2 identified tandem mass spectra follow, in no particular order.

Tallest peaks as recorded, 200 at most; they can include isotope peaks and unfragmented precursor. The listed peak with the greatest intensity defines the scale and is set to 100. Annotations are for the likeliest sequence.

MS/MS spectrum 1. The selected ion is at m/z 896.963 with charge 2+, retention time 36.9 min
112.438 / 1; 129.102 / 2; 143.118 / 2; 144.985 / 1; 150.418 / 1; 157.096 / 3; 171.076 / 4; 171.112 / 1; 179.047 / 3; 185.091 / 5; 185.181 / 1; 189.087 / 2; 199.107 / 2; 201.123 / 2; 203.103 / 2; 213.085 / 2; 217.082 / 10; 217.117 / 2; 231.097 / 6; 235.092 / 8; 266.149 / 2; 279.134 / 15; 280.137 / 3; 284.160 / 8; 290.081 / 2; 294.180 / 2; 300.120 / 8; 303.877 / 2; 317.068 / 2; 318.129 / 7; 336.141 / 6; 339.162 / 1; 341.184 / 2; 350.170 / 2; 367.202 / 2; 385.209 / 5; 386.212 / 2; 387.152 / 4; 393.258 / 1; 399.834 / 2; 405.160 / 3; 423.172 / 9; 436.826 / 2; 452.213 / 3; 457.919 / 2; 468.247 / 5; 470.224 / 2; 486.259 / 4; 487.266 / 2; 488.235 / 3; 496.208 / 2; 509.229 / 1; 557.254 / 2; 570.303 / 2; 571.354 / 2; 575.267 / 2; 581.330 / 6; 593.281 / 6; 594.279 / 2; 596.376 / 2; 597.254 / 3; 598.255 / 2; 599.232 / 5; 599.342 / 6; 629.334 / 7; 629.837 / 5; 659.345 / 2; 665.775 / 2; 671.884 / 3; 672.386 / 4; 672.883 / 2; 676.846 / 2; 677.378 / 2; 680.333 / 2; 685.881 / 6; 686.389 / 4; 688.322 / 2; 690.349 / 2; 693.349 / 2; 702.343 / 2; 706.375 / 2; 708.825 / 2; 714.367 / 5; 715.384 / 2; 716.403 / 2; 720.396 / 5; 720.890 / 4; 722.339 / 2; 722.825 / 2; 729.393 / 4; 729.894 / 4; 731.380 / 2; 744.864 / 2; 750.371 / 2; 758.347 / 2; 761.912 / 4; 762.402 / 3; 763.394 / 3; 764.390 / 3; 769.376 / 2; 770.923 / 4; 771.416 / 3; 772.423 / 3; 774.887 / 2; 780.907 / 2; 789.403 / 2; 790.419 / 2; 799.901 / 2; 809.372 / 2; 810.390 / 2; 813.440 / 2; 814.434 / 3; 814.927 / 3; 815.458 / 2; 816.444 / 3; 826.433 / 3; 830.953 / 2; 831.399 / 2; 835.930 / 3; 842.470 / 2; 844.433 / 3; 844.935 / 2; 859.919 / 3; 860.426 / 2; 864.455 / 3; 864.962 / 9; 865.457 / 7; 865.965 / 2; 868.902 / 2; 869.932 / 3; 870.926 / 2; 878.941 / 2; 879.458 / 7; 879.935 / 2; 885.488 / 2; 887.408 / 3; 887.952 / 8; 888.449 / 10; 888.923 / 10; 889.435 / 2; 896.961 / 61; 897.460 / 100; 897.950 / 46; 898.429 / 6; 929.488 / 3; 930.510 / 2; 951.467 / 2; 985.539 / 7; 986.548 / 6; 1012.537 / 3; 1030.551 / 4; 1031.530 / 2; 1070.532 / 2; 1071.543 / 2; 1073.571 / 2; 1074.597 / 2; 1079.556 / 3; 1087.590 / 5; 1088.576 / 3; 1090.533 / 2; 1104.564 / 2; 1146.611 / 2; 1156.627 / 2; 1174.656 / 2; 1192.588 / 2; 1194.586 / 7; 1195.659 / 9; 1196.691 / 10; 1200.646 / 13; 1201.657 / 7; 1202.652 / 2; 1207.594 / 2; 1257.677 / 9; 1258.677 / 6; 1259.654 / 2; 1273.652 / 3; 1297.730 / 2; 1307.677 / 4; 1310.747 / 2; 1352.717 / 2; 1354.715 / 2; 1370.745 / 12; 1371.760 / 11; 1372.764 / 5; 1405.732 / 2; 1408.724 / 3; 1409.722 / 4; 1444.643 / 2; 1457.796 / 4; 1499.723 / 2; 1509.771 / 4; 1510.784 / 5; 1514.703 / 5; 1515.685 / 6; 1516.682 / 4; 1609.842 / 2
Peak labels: 235.09 [y2+]; 336.14 [y3+]; 423.17 [y4+]; 593.28 [y6+]; 706.38 [y7+]; 763.39 [y8+]; 951.47 [y10+]; 1079.56 [y11+]; 1194.59 [y12+]; 1307.68 [y13+]; 1408.72 [y14+]; 1509.77 [y15+]; 185.09 [b2+]; 284.16 [b3+]; 385.21 [b4+]; 486.26 [b5+]; 599.34 [b6+]; 714.37 [b7+]; 842.47 [b8+]; 929.49 [b9+]; 1030.55 [b10+]; 1200.65 [b12+]; 1257.68 [b13+]; 629.33 [b13++]; 1370.75 [b14+]; 685.88 [b14++]; 1457.80 [b15+]; 729.39 [b15++]; 844.43 [b17++]; 217.08 [y2-H2O+]; 318.13 [y3-H2O+]; 405.16 [y4-H2O+]; 575.27 [y6-H2O+]; 266.15 [b3-H2O+]; 367.20 [b4-H2O+]; 468.25 [b5-H2O+]; 581.33 [b6-H2O+]; 1012.54 [b10-H2O+]; 1070.53 [b11-NH3+]; 677.38 [b14-NH3++]; 720.40 [b15-H2O++]; 770.92 [b16-H2O++]; 835.93 [b17-NH3++]; 157.10 [a2+]; 887.95 [precursor-H2O++]; 888.45 [precursor-NH3++]; 896.96 [precursor++]; 143.12 [int GI-CO]; 171.08 [int ST-H2O]; 171.11 [int GI]; 189.09 [int ST]; 201.12 [int VT]; 203.10 [int TT]; 231.10 [int TE]; 386.21 [b4+ isotope]; 487.27 [b5+ isotope]; 594.28 [y6+ isotope]; 629.84 [b13++ isotope]; 686.39 [b14++ isotope]; 729.89 [b15++ isotope]; 764.39 [y8+ isotope]; 844.94 [b17++ isotope]; 897.46 [precursor++ isotope]; 1071.54 [b11-NH3+ isotope]; 1201.66 [b12+ isotope]; 1202.65 [b12+ 2nd isotope]; 1258.68 [b13+ isotope]; 1371.76 [b14+ isotope]; 1372.76 [b14+ 2nd isotope]; 1409.72 [y14+ isotope]; 1510.78 [y15+ isotope]
Peptide candidates:
* SPVTTLDKSTGIGISTES	confident

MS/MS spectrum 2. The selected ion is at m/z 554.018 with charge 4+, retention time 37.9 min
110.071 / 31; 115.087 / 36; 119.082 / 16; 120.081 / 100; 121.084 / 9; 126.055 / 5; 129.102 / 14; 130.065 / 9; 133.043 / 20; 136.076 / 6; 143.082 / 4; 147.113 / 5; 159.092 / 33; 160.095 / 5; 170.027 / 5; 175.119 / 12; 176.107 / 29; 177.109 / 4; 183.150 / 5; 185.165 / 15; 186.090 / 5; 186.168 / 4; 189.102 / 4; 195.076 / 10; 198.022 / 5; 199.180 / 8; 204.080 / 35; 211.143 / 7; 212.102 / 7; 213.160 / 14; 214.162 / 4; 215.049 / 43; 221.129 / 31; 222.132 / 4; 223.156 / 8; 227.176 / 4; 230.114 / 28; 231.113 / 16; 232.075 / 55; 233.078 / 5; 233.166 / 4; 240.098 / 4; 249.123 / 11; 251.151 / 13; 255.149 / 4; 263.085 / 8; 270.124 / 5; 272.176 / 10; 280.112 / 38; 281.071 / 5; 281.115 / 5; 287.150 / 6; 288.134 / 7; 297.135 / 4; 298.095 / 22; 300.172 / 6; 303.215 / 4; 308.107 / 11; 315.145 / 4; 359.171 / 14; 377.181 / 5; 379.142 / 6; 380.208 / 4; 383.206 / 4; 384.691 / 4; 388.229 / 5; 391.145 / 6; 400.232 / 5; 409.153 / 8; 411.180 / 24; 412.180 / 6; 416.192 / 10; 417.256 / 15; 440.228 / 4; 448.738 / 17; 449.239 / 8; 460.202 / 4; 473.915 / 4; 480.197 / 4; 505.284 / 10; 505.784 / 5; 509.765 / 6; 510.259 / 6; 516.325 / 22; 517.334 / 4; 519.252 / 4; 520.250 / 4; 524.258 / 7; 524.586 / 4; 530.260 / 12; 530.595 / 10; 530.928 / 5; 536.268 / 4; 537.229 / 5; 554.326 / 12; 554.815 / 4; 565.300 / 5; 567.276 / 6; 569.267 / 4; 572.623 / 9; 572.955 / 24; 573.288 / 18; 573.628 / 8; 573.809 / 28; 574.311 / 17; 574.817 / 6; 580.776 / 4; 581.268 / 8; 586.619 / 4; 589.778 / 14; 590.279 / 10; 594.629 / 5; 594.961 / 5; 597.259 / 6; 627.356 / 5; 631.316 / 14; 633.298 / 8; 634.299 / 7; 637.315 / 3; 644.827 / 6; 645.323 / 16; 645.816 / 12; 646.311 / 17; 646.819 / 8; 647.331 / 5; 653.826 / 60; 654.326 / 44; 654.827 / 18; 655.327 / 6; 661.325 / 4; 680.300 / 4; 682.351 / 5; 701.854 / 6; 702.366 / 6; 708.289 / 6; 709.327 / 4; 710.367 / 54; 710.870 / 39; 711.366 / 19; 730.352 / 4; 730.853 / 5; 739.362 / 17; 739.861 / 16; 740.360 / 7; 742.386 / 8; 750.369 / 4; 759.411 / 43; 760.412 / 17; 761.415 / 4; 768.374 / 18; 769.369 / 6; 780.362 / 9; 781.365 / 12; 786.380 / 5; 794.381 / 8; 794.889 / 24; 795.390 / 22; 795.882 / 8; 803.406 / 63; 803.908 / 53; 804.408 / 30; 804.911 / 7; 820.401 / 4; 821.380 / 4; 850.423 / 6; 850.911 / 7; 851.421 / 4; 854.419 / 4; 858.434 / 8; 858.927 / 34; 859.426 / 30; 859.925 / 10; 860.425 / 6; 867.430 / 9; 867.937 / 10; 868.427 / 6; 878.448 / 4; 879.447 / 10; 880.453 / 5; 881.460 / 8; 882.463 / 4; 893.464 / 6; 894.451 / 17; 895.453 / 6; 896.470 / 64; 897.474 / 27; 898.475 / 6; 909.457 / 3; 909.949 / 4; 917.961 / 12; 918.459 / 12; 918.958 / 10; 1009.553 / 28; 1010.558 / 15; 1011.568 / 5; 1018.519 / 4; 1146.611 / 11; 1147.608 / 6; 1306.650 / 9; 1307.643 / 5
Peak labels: 147.11 [y1+]; 303.22 [y2+]; 417.26 [y3+]; 516.33 [y4+]; 759.41 [y6+]; 380.21 [y6++]; 896.47 [y7+]; 448.74 [y7++]; 1009.55 [y8+]; 505.28 [y8++]; 1146.61 [y9+]; 573.81 [y9++]; 1306.65 [y10+]; 653.83 [y10++]; 710.37 [y11++]; 473.92 [y11+++]; 803.41 [y12++]; 867.43 [y13++]; 917.96 [y14++]; 232.08 [b2+]; 379.14 [b3+]; 129.10 [y1-H2O+]; 400.23 [y3-NH3+]; 627.36 [y5-H2O+]; 742.39 [y6-NH3+]; 879.45 [y7-NH3+]; 440.23 [y7-NH3++]; 565.30 [y9-NH3++]; 701.85 [y11-NH3++]; 794.89 [y12-NH3++]; 858.43 [y13-H2O++]; 858.93 [y13-NH3++]; 204.08 [a2+]; 212.10 [int TQ-H2O]; 221.13 [int FT-CO]; 223.16 [int HL-CO]; 230.11 [int TQ]; 231.11 [int FT-H2O]; 249.12 [int FT]; 251.15 [int HL]; 272.18 [int WL-CO]; 280.11 [int C[Carbamidomethyl]F-CO]; 287.15 [int QW-CO]; 298.10 [int C[Carbamidomethyl]H]; 300.17 [int WL]; 308.11 [int C[Carbamidomethyl]F]; 315.15 [int QW]; 359.17 [int FTQ-H2O]; 377.18 [int FTQ]; 391.15 [int C[Carbamidomethyl]FT-H2O]; 409.15 [int C[Carbamidomethyl]FT]; 411.18 [int LC[Carbamidomethyl]H]; 416.19 [int TQW]; 460.20 [int WLC[Carbamidomethyl]]; 597.26 [int WLC[Carbamidomethyl]H]; 110.07 [imm. H]; 120.08 [imm. F]; 133.04 [imm. C(cam)]; 159.09 [imm. W]; 121.08 [imm. F isotope]; 160.10 [imm. W isotope]; 222.13 [int FT-CO isotope]; 233.08 [b2+ isotope]; 281.12 [int C[Carbamidomethyl]F-CO isotope]; 412.18 [int LC[Carbamidomethyl]H isotope]; 449.24 [y7++ isotope]; 505.78 [y8++ isotope]; 574.31 [y9++ isotope]; 574.82 [y9++ 2nd isotope]; 654.33 [y10++ isotope]; 654.83 [y10++ 2nd isotope]; 655.33 [y10++ 3rd isotope]; 710.87 [y11++ isotope]; 711.37 [y11++ 2nd isotope]; 760.41 [y6+ isotope]; 761.42 [y6+ 2nd isotope]; 795.39 [y12-NH3++ isotope]; 803.91 [y12++ isotope]; 804.41 [y12++ 2nd isotope]; 804.91 [y12++ 3rd isotope]; 859.43 [y13-NH3++ isotope]; 859.93 [y13-NH3++ 2nd isotope]; 860.43 [y13-NH3++ 3rd isotope]; 867.94 [y13++ isotope]; 880.45 [y7-NH3+ isotope]; 897.47 [y7+ isotope]; 898.48 [y7+ 2nd isotope]; 918.46 [y14++ isotope]; 918.96 [y14++ 2nd isotope]; 1010.56 [y8+ isotope]; 1011.57 [y8+ 2nd isotope]; 1147.61 [y9+ isotope]; 1307.64 [y10+ isotope]
Peptide candidates:
* AC[Carbamidomethyl]FTQWLC[Carbamidomethyl]HLHNEVNRK	confident

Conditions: Fragmentation by HCD. Source: synthetic peptides.